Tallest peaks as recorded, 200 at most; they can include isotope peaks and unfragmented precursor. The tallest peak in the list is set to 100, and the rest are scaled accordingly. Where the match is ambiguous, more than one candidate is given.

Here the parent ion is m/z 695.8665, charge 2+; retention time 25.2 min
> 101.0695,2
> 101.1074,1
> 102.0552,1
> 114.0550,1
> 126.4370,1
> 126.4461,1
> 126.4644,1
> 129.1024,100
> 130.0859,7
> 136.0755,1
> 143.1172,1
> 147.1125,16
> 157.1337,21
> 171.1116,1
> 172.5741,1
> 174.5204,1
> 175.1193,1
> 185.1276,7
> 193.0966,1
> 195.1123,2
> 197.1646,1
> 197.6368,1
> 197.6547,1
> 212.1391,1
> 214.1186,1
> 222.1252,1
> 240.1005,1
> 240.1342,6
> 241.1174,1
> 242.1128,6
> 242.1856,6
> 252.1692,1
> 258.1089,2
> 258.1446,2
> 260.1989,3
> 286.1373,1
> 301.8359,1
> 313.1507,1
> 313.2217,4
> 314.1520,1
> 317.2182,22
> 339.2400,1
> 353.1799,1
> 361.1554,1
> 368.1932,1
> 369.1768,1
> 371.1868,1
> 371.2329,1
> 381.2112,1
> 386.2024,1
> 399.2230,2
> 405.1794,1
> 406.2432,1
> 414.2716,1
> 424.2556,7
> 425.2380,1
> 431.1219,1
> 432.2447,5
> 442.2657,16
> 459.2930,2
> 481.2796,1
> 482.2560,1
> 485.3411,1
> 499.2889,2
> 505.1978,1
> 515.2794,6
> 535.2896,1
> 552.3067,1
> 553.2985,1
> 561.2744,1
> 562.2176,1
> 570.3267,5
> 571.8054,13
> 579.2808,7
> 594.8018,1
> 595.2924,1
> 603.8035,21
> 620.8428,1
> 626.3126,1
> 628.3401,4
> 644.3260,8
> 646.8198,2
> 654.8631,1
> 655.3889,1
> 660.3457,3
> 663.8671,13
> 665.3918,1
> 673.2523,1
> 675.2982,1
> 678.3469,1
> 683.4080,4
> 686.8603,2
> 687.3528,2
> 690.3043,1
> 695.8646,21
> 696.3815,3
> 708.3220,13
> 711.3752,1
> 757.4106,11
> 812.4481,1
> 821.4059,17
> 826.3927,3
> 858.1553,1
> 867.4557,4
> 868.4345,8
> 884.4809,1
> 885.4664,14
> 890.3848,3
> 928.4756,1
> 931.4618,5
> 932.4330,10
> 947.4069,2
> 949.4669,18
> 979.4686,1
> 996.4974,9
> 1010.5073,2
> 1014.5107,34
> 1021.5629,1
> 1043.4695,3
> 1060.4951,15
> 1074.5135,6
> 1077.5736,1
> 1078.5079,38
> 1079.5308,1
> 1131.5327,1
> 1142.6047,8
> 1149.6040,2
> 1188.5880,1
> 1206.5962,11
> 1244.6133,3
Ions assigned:
* 101.0695 = immonium Q
* 101.1074 = immonium K
* 102.0552 = immonium E
* 129.1024 = y1-H2O
* 130.0859 = y1-NH3
* 143.1172 = int(GL-CO)
* 147.1125 = y1
* 157.1337 = a2
* 171.1116 = int(GL)
* 185.1276 = b2
* 240.1342 = int(KE-H2O)
* 242.1856 = y2-H2O
* 258.1089 = int(EQ)
* 258.1446 = int(KE)
* 260.1989 = y2
* 286.1373 = int(DGL)
* 313.2217 = b3
* 317.2182 = y3
* 368.1932 = int(KEQ-H2O)
* 386.2024 = int(KEQ)
* 414.2716 = a4
* 424.2556 = b4-H2O
* 425.2380 = b4-NH3
* 432.2447 = y4
* 442.2657 = b4
* 499.2889 = int(LKEQ)
* 505.1978 = int(LEM[Oxidation]D)
* 515.2794 = y5-CH4SO
* 553.2985 = b5-NH3
* 561.2744 = y5-H2O
* 570.3267 = b5
* 571.8054 = y10-CH4SO²⁺
* 579.2808 = y5
* 594.8018 = y10-H2O²⁺
* 595.2924 = y10-NH3²⁺
* 603.8035 = y10²⁺
* 644.3260 = y6-CH4SO
* 660.3457 = y11²⁺
* 663.8671 = prec-CH4SO²⁺
* 665.3918 = b6-H2O
* 683.4080 = b6
* 686.8603 = prec-H2O²⁺
* 687.3528 = prec-NH3²⁺
* 690.3043 = y6-H2O
* 695.8646 = prec²⁺
* 708.3220 = y6
* 757.4106 = y7-CH4SO
* 812.4481 = b7
* 821.4059 = y7
* 885.4664 = y8-CH4SO
* 931.4618 = y8-H2O
* 932.4330 = y8-NH3
* 949.4669 = y8
* 1010.5073 = b9-CH4SO
* 1014.5107 = y9-CH4SO
* 1060.4951 = y9-H2O
* 1074.5135 = b9
* 1078.5079 = y9
* 1131.5327 = b10
* 1142.6047 = y10-CH4SO
* 1188.5880 = y10-H2O
* 1206.5962 = y10
* 1244.6133 = b11
Sequences that fit:
1) ALKEQLEM[Oxidation]DGLK (secure, 99%)
Mods: oxidation on M8
Elemental formula: C59H103N15O21S
Calculated mass: 1389.7174 Da
Precursor mass error: +0.8 ppm
Share of listed intensity explained: 86%
Bonds covered: 11 of 11
Observed mass: 1389.718 Da
Order not fixed by the main ion series: none

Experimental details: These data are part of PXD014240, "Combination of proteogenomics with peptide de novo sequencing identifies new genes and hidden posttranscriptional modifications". The sample was prepared from Sordaria macrospora. Sample conditions: strain: R19027 (wild type); genotype: wild type; genome: PRJNA391581; material: mycelium; time: 7 days; medium: BMM liquid medium; method: trypsin digestion, pH 8. Proteins were digested with trypsin.